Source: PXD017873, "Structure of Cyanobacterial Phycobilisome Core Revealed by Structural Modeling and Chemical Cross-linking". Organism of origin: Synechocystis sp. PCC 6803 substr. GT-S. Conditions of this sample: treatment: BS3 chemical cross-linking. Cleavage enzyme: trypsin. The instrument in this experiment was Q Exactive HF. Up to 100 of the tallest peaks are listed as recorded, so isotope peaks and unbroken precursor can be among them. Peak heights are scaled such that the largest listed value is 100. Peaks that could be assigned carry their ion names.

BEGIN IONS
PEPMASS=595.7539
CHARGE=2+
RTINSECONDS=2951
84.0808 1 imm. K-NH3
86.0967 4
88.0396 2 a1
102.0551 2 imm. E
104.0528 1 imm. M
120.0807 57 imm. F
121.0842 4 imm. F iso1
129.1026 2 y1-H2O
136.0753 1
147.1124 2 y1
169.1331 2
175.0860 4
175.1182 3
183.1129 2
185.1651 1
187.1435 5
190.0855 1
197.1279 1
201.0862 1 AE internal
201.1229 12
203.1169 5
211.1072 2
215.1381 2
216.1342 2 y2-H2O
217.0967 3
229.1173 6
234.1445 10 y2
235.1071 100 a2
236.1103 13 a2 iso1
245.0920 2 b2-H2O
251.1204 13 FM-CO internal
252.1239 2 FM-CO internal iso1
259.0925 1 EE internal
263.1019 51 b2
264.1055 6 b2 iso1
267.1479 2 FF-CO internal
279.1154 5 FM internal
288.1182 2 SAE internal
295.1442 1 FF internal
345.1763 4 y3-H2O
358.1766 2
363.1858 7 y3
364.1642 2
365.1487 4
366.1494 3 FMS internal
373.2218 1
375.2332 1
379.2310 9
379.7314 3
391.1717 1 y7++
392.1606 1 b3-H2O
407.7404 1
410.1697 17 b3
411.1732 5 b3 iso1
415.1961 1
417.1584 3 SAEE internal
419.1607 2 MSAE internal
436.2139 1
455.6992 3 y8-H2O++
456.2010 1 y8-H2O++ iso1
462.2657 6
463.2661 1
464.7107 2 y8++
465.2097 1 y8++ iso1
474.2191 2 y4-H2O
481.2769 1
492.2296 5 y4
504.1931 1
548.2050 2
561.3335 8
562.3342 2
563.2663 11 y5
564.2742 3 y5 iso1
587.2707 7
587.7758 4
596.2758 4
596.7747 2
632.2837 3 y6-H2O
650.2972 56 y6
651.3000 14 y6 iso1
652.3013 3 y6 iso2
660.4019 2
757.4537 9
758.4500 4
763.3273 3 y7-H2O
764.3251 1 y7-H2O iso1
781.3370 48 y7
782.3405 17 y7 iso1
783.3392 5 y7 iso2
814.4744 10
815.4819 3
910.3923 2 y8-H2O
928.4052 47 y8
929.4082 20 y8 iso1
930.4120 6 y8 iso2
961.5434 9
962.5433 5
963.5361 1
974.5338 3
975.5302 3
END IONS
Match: DFFMSAEESK
Confidence in the match: near certain, 99%
Modified residues: none; Formula: C52H75N11O19S; Monoisotopic mass: 1189.4961 Da; Mass error: -2.4 ppm; Protein: ATP-dependent Clp protease proteolytic subunit 1 (clpP1, P54416); Protein positions: 170-179; Species: Synechocystis sp.; Measured neutral mass: 1189.493 Da; Order taken from the database: D1-F2